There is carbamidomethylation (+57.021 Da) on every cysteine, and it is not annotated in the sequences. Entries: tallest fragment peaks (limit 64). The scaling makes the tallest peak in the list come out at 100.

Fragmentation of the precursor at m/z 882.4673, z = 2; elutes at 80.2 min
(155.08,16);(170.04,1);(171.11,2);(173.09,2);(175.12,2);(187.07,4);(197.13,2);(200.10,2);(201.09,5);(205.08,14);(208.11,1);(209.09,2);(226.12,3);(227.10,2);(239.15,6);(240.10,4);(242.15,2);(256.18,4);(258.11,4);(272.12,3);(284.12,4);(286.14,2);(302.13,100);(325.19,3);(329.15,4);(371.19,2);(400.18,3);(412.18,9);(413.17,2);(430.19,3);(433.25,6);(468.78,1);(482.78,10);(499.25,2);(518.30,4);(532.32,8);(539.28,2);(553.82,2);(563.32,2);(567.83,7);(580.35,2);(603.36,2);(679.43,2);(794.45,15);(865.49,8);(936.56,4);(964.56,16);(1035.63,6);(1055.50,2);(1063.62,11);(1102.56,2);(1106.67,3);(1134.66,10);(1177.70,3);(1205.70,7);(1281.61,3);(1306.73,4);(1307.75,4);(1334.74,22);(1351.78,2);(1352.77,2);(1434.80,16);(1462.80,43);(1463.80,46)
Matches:
1) VRPGVAVDAVVAAEQPGE 99%
Mods: none
Calculated mass: 1762.9214 Da
Source protein: Efflux transporter, RND family, MFP subunit (SPO1398, Q5LTL6)
Residues: 402-419
Observed mass: 1762.920 Da
Order not fixed by the main ion series: V1-R2, P3-A6, G17-E18
Explained peaks: int PG = 155.08, int VA = 171.11, int AE-CO = 173.09, y2-H2O = 187.07, int AE = 201.09, y2 = 205.08, int QP = 226.12, b2-NH3 = 239.15, int EQ-H2O = 240.10, int VAA = 242.15, b2 = 256.18, int EQ = 258.11, int AAE = 272.12, y3-H2O = 284.12, int AVD = 286.14, y3 = 302.13, int PGVA = 325.19, int AEQ = 329.15, int VAAE = 371.19, int AAEQ = 400.18, y4-H2O = 412.18, y4 = 430.19, b9(2+) = 433.25, b10(2+) = 482.78, b11(2+) = 532.32, int PGVAVD = 539.28, b12(2+) = 567.83, b6 = 580.35, b13(2+) = 603.36, b7 = 679.43, b8 = 794.45, b9 = 865.49, a10 = 936.56, b10 = 964.56, a11 = 1035.63, b11 = 1063.62, a12 = 1106.67, b12 = 1134.66, a13 = 1177.70, b13 = 1205.70, b14 = 1334.74, a15 = 1434.80, b15 = 1462.80, b15+i = 1463.80

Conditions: Species in the dataset: Alteromonas macleodii and Ruegeria pomeroyi DSS-3. Digestion: trypsin. Analysis was carried out on Orbitrap Fusion.